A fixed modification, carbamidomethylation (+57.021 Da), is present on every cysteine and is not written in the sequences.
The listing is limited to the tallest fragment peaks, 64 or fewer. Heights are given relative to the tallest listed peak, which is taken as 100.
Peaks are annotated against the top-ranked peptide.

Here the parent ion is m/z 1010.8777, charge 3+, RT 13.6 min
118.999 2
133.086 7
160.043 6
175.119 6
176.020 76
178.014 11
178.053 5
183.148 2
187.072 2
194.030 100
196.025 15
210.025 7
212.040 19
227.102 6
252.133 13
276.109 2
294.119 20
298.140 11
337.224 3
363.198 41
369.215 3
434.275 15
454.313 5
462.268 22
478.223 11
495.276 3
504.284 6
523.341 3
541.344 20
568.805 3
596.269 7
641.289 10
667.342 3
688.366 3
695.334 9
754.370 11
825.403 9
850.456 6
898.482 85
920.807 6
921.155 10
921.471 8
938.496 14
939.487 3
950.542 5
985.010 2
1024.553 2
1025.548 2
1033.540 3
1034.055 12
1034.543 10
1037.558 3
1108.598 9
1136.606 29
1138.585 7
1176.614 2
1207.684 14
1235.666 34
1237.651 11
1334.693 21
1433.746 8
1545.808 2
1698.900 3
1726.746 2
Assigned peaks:
175.12 → y1 +R
363.20 → y3 +ST
478.22 → y4 +N[+0.9840]
641.29 → y5 +Y
754.37 → y6 +L
825.40 → y7 +A
938.50 → y8 +L
1037.56 → y9 +V
1108.60 → y10 +A
1237.65 → y11 +E
1334.69 → y12 +P
1698.90 → y16
898.48 → y17++ +P
921.16 → y27+++
454.31 → b4
541.34 → b5 +S
950.54 → b9
504.28 → b10++ +G
1136.61 → b11 +E
568.81 → b11++
1235.67 → b12 +V
921.47 → y8-NH3
523.34 → b5-H2O
495.28 → b10-H2O++
1207.68 → a12
187.07 → GE internal
227.10 → PE internal
252.13 → PPG internal
298.14 → PEA internal
369.22 → LASP internal
462.27 → PPGPL internal
596.27 → PPSQGE internal
First choice: LRLASPPSQGEVPPGPLPEAVLALYN[+0.9840]STR
Match probability: 0.99
Runners-up: -
Molecular formula: C136H220N36O42
Precursor mass error: -2.4 ppm
Protein: Transforming growth factor beta-1 proprotein (TGFB1, P01137)
Observed mass: 3029.611 Da
Residues whose order the peaks leave open: L1-R2, L3-A4, P6-Q9, P14-L17, S27-T28

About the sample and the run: The sample under study is from Homo sapiens. The study examines whether PAD2 enzymatically citrullinates the latency-associated peptide (LAP) of TGF-beta1 and maps the modified arginines. LAP incubated with PAD2 is compared with LAP alone by LC-MS/MS, partly using inclusion-list acquisition. The sample: material: recombinant latency-associated peptide of TGF-beta1. The digesting enzyme was trypsin. Fragmented using HCD.